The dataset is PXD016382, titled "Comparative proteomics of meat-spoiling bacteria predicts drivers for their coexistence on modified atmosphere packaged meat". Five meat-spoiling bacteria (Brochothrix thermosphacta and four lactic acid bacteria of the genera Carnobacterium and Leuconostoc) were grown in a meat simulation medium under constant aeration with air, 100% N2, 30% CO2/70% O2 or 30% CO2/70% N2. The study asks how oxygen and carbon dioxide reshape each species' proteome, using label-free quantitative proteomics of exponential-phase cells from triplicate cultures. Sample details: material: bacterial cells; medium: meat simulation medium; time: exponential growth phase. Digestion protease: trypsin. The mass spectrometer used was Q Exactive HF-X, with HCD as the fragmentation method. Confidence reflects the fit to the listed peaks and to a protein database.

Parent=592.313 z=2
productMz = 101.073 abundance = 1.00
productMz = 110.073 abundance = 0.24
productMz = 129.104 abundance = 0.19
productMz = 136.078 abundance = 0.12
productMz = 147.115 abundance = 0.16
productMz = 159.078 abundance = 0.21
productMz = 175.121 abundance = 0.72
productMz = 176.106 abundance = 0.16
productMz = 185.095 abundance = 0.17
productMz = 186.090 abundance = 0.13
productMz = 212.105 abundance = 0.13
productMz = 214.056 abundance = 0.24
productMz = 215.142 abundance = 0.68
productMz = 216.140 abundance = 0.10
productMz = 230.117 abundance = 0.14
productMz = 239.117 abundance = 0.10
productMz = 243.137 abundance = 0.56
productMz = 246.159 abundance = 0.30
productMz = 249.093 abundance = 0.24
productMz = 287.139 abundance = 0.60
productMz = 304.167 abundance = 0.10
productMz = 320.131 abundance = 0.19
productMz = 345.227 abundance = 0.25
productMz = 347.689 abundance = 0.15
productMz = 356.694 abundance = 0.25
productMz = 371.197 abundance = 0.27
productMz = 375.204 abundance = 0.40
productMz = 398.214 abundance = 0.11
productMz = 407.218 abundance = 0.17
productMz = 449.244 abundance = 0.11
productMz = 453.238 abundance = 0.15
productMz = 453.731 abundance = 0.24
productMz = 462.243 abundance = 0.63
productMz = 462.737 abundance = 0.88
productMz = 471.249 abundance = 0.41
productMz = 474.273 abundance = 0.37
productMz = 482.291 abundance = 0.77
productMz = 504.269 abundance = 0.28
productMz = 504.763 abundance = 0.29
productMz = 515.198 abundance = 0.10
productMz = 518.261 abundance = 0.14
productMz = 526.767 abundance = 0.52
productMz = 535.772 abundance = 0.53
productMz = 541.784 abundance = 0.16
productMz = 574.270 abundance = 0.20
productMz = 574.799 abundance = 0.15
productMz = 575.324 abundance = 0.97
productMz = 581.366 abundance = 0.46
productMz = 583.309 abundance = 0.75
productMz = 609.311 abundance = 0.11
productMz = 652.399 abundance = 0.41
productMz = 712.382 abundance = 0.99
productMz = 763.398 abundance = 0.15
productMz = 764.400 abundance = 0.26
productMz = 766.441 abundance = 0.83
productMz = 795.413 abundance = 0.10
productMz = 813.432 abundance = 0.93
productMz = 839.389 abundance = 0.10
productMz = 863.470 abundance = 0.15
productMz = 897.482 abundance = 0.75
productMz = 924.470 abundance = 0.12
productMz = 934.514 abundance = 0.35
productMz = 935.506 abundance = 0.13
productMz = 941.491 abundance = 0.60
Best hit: LEQTHTVAER
Estimated confidence: confident
Other possibilities: none close
Molecular formula: C49H82N16O18
Calculated mass: 1182.5993 Da
Cleavages seen: 9 of 9
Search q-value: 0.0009
Specificity: one end was not made by the enzyme
Order not fixed by the main ion series: none
Peak labels: 101.073 imm(Q); 110.073 imm(H); 175.121 y1; 212.105 int. QT-H2O; 215.142 a2; 230.117 int. QT; 239.117 int. TH; 243.137 b2; 287.139 y2-NH3; 304.167 y2; 347.689 y6-H2O²⁺; 356.694 y6²⁺; 371.197 b3; 375.204 y3; 398.214 y7-H2O²⁺; 407.218 y7²⁺; 462.243 y8-H2O²⁺; 462.737 y8-NH3²⁺; 471.249 y8²⁺; 474.273 y4; 526.767 y9-H2O²⁺; 535.772 y9²⁺; 575.324 y5; 583.309 p-H2O²⁺; 609.311 b5; 712.382 y6; 795.413 y7-H2O; 813.432 y7; 924.470 y8-NH3; 941.491 y8